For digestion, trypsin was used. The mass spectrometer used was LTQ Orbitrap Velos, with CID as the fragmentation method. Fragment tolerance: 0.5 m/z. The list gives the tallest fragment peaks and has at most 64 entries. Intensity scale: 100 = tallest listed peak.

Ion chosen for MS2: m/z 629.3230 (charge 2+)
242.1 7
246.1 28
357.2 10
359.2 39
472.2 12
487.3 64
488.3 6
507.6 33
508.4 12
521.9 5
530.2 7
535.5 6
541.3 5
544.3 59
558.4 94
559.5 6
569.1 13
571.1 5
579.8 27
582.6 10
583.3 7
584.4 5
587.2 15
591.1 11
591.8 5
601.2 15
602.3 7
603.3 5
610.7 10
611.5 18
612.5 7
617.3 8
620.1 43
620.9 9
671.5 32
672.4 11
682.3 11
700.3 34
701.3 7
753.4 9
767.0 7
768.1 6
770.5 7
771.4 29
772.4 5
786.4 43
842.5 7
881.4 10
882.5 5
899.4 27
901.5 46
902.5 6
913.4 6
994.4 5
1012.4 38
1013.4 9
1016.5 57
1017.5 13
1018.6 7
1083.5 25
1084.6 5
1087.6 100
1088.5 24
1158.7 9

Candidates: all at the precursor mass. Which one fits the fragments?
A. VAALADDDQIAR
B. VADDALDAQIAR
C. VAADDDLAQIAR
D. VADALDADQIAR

C.

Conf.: 0.99
Interpreted peaks: 242.1 = b3; 246.1 = y2; 357.2 = b4; 359.2 = y3; 472.2 = b5; 487.3 = y4; 488.3 = y4 M+1; 541.3 = y5-NH3; 544.3 = y10^2; 558.4 = y5; 559.5 = y5 M+1; 579.8 = y11^2; 587.2 = b6; 620.1 = precursor-H2O^2; 671.5 = y6; 672.4 = y6 M+1; 682.3 = b7-H2O; 700.3 = b7; 701.3 = b7 M+1; 753.4 = b8-H2O; 771.4 = b8; 772.4 = b8 M+1; 786.4 = y7; 881.4 = b9-H2O; 899.4 = b9; 901.5 = y8; 902.5 = y8 M+1; 1012.4 = b10; 1013.4 = b10 M+1; 1016.5 = y9; 1017.5 = y9 M+1; 1083.5 = b11; 1084.6 = b11 M+1; 1087.6 = y10; 1088.5 = y10 M+1; 1158.7 = y11